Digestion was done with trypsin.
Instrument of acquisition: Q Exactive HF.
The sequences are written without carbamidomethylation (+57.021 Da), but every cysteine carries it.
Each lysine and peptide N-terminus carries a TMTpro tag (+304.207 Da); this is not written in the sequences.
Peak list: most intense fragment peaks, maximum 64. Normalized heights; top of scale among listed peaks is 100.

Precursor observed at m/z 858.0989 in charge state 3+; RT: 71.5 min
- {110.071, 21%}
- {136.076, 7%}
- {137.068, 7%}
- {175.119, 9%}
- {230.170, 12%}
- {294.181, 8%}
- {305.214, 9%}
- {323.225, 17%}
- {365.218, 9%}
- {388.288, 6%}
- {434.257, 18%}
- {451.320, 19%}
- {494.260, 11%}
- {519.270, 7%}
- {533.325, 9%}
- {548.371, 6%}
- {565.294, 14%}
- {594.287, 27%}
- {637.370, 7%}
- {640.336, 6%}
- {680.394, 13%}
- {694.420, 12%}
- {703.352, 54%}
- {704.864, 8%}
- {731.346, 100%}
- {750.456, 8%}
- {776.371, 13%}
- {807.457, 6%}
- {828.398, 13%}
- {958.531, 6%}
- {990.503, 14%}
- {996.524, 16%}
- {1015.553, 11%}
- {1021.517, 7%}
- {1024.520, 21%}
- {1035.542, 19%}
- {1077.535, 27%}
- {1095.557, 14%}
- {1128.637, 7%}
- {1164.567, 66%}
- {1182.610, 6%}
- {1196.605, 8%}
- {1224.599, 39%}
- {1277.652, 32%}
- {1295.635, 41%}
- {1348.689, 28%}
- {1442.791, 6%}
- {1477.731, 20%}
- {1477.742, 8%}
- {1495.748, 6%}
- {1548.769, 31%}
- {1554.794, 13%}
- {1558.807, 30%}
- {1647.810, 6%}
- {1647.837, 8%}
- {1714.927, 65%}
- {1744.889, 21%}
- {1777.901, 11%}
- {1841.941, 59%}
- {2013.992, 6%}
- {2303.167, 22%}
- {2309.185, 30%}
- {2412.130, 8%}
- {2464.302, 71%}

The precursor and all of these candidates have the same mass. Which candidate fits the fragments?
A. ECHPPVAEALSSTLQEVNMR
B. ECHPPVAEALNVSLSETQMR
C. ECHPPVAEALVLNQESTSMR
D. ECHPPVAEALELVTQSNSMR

ECHPPVAEALSSTLQEVNMR, option A.

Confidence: 99%
Identified fragments: 110.07 immonium H; 175.12 y1; 294.18 PPV internal; 305.21 tag ion; 365.22 PPVA internal; 434.26 b1; 494.26 PPVAE internal; 519.27 y4; 565.29 PPVAEA internal; 594.29 b2; 703.35 a3; 704.86 b10++; 731.35 b3; 776.37 y6; 828.40 b4; 990.50 y8; 996.52 a6; 1024.52 b6; 1077.54 y9; 1095.56 b7; 1164.57 y10; 1196.61 a8; 1224.60 b8; 1277.65 y11; 1295.64 b9; 1348.69 y12; 1477.73 y13; 1477.74 b11-H2O; 1495.75 b11; 1548.77 y14; 1647.84 y15; 1744.89 y16; 1841.94 y17